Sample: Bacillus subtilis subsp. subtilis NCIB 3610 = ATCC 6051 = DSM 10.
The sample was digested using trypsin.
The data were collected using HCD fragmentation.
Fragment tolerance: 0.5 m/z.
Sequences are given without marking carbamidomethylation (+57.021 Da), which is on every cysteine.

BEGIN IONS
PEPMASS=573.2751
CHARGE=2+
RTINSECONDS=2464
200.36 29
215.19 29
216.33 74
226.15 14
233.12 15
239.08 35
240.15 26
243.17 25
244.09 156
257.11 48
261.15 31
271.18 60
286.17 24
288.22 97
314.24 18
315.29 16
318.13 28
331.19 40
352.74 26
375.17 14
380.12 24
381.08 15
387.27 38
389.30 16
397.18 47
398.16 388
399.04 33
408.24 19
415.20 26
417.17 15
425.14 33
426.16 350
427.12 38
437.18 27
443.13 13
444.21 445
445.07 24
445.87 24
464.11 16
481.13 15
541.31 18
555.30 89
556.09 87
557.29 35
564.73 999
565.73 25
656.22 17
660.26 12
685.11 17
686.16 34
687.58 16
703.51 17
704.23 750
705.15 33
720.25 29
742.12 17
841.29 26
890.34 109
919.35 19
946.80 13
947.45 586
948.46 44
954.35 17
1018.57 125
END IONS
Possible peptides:
#1 (-17.03)-QAGWM(+15.99)EGVIR (high)
Chemical formula: C50H76N14O15S; Calculated monoisotopic mass: 1144.5335 Da; Error: +1.8 ppm; Matched intensity: 47%; Source protein: Urease subunit beta (ureB, P71035); Residues: 115-124; Protein's organism: Bacillus subtilis; Precursor neutral mass: 1144.536 Da; Order taken from the database: Q1-W4, M5-E6, I9-R10
Fragment ions: y2-NH3 (271.18), y2 (288.22), y3 (387.27), a4 (398.16), b4 (426.16), b4 isotope (427.12), y4 (444.21), y4 isotope (445.07), y5-H2O or b5-H2O (555.30), p-H2O^2+ (564.73), y6 (720.25), b8-NH3 (841.29)